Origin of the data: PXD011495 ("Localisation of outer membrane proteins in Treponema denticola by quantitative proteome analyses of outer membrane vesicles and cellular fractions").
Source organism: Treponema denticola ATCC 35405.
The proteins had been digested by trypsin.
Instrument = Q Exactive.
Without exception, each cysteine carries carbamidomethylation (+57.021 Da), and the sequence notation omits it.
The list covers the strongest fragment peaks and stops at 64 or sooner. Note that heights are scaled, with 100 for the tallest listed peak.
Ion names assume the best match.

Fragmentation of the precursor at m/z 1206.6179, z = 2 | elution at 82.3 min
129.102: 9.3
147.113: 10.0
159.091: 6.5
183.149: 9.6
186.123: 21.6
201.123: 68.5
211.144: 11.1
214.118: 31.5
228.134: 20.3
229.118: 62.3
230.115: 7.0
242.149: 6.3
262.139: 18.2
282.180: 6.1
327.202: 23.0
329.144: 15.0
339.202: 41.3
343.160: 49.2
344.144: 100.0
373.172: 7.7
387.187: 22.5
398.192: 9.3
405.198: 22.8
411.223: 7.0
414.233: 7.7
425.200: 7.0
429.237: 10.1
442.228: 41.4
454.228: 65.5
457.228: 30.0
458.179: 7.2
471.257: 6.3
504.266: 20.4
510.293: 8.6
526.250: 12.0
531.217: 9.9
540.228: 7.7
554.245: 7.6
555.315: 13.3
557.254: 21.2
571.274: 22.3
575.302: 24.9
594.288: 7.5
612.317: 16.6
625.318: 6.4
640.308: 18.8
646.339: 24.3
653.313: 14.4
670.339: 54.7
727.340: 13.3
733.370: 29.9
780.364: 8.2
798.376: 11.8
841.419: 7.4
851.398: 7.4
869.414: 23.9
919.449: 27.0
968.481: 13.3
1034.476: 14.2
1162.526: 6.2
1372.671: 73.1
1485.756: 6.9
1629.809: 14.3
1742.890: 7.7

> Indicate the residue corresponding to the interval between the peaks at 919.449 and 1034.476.
The difference is 115.027, which corresponds to aspartate (D), residue mass 115.027.

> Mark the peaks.
147.113 [y1]; 262.139 [y2]; 405.198 [y3]; 504.266 [y4]; 575.302 [y5]; 646.339 [y6]; 733.370 [y7]; 919.449 [y8]; 1034.476 [y9]; 1162.526 [y10]; 1372.671 [y12]; 1485.756 [y13]; 1629.809 [y15]; 1742.890 [y16]; 229.118 [b2]; 344.144 [b3]; 457.228 [b4]; 571.274 [b5]; 670.339 [b6]; 129.102 [y1-H2O]; 387.187 [y3-H2O]; 554.245 [b5-NH3]; 653.313 [b6-NH3]; 201.123 [a2]; 183.149 [internal IP-CO]; 186.123 [internal NV-CO]; 211.144 [internal IP]; 214.118 [internal NV]; 228.134 [internal IN]; 230.115 [internal SAA]; 242.149 [internal LQ]; 327.202 [internal INV]; 339.202 [internal PLQ]; 343.160 [internal DIN]; 442.228 [internal DINV]; 454.228 [internal PLQD]; 640.308 [internal PLQDW]; 727.340 [internal PLQDWS]; 159.091 [imm W]

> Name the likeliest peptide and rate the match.
1. DIDINVLGSIPLQDWSAAVE(me)DK: 90%

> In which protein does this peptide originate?
Oligopeptide/dipeptide ABC transporter, peptide-binding protein (TDE_1273, Q73N82), residues 265 to 286.